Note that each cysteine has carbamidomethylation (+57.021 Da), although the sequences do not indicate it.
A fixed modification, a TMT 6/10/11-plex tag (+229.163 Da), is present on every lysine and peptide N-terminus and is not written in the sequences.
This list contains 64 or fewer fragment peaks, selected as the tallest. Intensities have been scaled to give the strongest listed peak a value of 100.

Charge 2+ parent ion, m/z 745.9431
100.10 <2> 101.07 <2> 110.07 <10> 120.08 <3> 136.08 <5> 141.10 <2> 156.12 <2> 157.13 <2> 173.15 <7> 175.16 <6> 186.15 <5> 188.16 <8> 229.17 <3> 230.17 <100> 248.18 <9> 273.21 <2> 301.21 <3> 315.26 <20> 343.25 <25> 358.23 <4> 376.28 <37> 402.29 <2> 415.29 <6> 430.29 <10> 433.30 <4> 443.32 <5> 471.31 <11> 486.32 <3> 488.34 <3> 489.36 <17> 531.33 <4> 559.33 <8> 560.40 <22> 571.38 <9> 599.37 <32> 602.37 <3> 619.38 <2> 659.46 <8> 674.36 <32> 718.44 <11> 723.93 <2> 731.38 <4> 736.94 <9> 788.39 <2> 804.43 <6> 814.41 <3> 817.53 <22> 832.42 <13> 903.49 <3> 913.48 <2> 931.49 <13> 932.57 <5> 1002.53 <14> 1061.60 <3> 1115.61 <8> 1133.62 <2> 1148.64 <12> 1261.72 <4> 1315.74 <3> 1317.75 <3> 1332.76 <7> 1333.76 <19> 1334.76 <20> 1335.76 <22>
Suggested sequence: LSEDGTVALK
Probability: 99%
PTMs: only the fixed ones
Elemental formula: C60[13C]8H117N13[15N]2O21
Calculated monoisotopic mass: 1489.8758 Da
Matched intensity: 60%
Bond coverage: 9 of 9
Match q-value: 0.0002
From protein: Prolyl endopeptidase (LOC100708802, A0A669C126)
Observed mass: 1489.872 Da
Assignments:
230.17 whole tag
376.28 y1
674.36 b4
343.25 b1
560.40 y3
817.53 y6
315.26 a1
489.36 y2
1002.53 b8
832.42 b6
931.49 b7
1148.64 y9
430.29 b2
736.94 precursor-H2O^2
559.33 b3
659.46 y4
1115.61 b9
804.43 a6
731.38 b5
531.33 a3
1061.60 y8
814.41 b6-H2O
402.29 a2
913.48 b7-H2O

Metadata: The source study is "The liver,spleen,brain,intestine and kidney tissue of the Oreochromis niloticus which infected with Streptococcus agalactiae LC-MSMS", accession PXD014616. Species: Oreochromis niloticus niloticus. The sample: fraction: 10. Proteins were proteolysed with trypsin. Spectra were acquired by HCD fragmentation; the instrument was Q Exactive.